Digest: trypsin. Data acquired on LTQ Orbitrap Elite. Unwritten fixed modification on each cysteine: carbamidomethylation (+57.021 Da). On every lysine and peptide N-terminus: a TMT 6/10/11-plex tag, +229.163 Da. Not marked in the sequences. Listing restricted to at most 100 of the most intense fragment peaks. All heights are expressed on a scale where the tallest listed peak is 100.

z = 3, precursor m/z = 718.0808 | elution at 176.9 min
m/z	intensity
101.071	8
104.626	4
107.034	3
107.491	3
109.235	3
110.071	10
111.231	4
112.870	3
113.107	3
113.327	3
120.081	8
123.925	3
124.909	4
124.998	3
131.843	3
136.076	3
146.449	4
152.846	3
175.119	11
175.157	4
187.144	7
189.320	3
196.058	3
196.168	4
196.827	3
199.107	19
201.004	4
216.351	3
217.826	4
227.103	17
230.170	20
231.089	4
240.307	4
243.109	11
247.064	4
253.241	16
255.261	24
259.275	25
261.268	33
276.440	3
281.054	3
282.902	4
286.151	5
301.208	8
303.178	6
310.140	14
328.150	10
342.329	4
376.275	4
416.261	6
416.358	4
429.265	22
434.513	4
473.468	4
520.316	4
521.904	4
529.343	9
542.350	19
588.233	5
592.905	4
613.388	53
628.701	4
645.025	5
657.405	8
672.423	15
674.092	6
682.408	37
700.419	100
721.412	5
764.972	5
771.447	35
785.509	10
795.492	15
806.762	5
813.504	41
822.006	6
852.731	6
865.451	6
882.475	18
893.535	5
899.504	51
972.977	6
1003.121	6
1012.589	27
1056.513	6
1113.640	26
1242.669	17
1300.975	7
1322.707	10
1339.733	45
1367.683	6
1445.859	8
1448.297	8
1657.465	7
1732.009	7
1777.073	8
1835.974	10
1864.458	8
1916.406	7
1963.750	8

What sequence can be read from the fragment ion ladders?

The precursor ion at m/z 718.0808 carries charge 3+, so its neutral mass is 2151.221 Da.

y-ion series, C-terminus onward, starting at 19.018 (water plus a proton):
y1 175.119: +156.101 = R
y2 303.178: +128.059 = Q
y3 416.261: +113.083 = L/I
y4 529.343: +113.082 = L/I
y5 657.405: +128.062 = Q
y6 771.447: +114.042 = N
y7 899.504: +128.057 = Q
y8 1012.589: +113.085 = L/I
y9 1113.640: +101.051 = T
y10 1242.669: +129.029 = E
y11 1339.733: +97.064 = P
How far from the last y ion to MH+? 812.49 = a stretch that the mass alone does not identify

Reading from the N-terminal end, the b series starts at a proton (1.007):
b1 301.208: +300.201 = A with the terminal +229.16
b2 429.265: +128.057 = Q
b3 542.350: +113.085 = L/I
b4 613.388: +71.038 = A
b5 700.419: +87.031 = S
b6 813.504: +113.085 = L/I

Spectrum assigned to AQLASLPETLQNQLLQR (calc. 2151.221 Da). The masses do not tell L from I, so that choice is not read from the ladders.

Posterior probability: 0.99
Peak labels: 175.12 y1, 303.18 y2, 416.26 y3, 529.34 y4, 657.41 y5, 771.45 y6, 899.50 y7, 1012.59 y8, 1113.64 y9, 1242.67 y10, 1339.73 y11, 301.21 b1, 429.27 b2, 542.35 b3, 613.39 b4, 700.42 b5, 813.50 b6, 286.15 y2-17, 882.48 y7-17, 1322.71 y11-17, 682.41 b5-18, 795.49 b6-18, 893.54 b7-17, 672.42 a5, 785.51 a6, 199.11 int(PE-28), 227.10 int(PE), 243.11 int(QN), 310.14 int(PET-18), 328.15 int(PET), 101.07 imm. Q, 230.17 cleaved tag